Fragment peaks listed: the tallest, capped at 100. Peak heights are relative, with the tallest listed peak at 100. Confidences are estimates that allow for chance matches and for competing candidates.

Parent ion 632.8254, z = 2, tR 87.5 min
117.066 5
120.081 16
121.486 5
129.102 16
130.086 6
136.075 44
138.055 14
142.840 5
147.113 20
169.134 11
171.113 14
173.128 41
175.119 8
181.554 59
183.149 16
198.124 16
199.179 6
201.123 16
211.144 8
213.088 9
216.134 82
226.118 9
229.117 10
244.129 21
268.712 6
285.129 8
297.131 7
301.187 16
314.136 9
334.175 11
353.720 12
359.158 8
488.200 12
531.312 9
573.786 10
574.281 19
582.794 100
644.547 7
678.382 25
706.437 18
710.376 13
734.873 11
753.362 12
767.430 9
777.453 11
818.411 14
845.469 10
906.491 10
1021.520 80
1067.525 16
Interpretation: (cam)-SVDEVFGEVVK
Probability: 55%
Peak labels: a2 (216.13) | y9 (1021.52) | y6 (678.38) | b2 (244.13) | y1 (147.11) | y1-H2O (129.10) | immonium F (120.08) | b4 (488.20) | y7 (777.45) | y8 (906.49) | b2-H2O (226.12) | y5 (531.31) | b3 (359.16) | y1-NH3 (130.09) | a1 (117.07)

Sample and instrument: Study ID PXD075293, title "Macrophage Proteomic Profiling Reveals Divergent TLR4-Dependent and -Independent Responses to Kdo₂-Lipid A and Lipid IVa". The sample is from Mus musculus. The sample: strain: immortalized bone-marrow-derived macrophages (iBMDM); material: cells; genotype: wild type; treatment: Pam3CSK4 priming then transfected Kdo2-lipid A (double stimulation); time: 6 h priming then 24 h transfection. Protein digestion was performed with trypsin. Recorded with HCD fragmentation (instrument: LTQ Orbitrap Elite).